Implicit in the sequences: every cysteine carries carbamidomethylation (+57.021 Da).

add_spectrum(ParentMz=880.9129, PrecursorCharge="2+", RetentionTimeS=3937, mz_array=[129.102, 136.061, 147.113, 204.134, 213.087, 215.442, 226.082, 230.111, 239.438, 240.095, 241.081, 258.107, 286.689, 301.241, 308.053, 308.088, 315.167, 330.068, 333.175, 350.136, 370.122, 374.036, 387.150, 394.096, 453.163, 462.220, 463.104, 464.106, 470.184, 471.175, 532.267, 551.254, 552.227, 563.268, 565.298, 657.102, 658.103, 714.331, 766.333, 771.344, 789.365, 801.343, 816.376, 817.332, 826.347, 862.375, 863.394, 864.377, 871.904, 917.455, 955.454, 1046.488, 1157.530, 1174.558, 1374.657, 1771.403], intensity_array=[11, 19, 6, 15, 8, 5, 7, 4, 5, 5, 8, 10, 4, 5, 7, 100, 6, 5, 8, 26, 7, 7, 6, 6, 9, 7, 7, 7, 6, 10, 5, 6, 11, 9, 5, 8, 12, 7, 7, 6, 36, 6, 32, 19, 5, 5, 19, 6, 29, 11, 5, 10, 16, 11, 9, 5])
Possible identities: {"QEETVQEKPETEEGK": "99%"}
Calculated monoisotopic mass: 1759.8112 Da
Precursor mass error: +0.0 ppm
Bonds covered: 11 of 14
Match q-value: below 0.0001
Species: Danio rerio
Precursor neutral mass: 1759.811 Da
Ion assignments: 129.10 [y1-H2O], 147.11 [y1], 204.13 [y2], 230.11 [a2], 240.10 [b2-H2O], 241.08 [b2-NH3], 258.11 [b2], 315.17 [y3-H2O], 333.18 [y3], 370.12 [b3-NH3], 387.15 [b3], 462.22 [y4], 470.18 [b4-H2O], 471.18 [b4-NH3], 563.27 [y5], 771.34 [y7-H2O], 789.37 [y7], 826.35 [b7-H2O], 871.90 [parent-H2O++], 917.46 [y8], 1046.49 [y9], 1157.53 [y10-NH3], 1174.56 [y10], 1374.66 [y12]

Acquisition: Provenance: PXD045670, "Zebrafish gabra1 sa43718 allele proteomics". This sample is of Danio rerio origin. Conditions of this sample: material: whole brain homogenate. enzyme=trypsin. Measured on Q Exactive.